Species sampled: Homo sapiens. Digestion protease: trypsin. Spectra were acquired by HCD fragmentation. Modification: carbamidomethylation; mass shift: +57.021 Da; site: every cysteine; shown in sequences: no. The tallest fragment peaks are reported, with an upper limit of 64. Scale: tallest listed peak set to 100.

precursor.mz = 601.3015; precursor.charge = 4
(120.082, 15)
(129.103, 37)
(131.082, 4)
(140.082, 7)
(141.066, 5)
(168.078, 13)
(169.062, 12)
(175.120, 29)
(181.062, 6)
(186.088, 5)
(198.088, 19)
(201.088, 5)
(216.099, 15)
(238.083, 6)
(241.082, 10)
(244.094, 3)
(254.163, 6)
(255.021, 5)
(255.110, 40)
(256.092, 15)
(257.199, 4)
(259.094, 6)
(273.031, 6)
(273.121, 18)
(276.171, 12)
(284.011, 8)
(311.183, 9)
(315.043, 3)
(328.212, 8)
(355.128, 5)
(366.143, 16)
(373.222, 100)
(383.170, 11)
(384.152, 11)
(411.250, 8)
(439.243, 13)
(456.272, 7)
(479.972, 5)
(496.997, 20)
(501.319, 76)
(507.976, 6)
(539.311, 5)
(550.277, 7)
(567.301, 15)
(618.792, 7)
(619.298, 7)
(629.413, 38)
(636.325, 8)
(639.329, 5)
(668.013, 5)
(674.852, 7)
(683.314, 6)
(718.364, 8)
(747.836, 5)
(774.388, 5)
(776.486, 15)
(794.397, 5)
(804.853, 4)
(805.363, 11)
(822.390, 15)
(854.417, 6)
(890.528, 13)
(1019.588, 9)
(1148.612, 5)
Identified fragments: y1 +R 175.12; y2 +T 276.17; y3 +P 373.22; y4 +K 501.32; y5 +K 629.41; y6 +F 776.49; y7 +N 890.53; y9 +EE 1148.61; y10++ +E 639.33; y11++ +A 674.85; y12++ +S 718.36; y17+++ 668.01; b2 +QG 186.09; b3 +S 273.12; b2-H2O 168.08; b2-NH3 169.06; b3-H2O 255.11; b3-NH3 256.09; b4-H2O 383.17; b4-NH3 384.15; b6-H2O 636.33; b8-NH3 822.39; b12-H2O++ 618.79; b13-H2O++ 683.31; b14-H2O++ 747.84; b15-H2O++ 804.85; internal SQ-H2O 198.09; internal AE 201.09; internal SQ 216.10; internal EE-H2O 241.08; internal EN 244.09; internal PR 254.16; internal KK 257.20; internal EE 259.09; internal PRG 311.18; internal QPRG 439.24; internal PRGQQ 567.30; immonium F 120.08; b12-H2O++ iso1 619.30
Peptide: QGSQPRGQQSAEEENFKKPTR (99%)
Chemical formula: C99H160N34O36
Monoisotopic mass: 2401.1734 Da
Observed mass: 2401.177 Da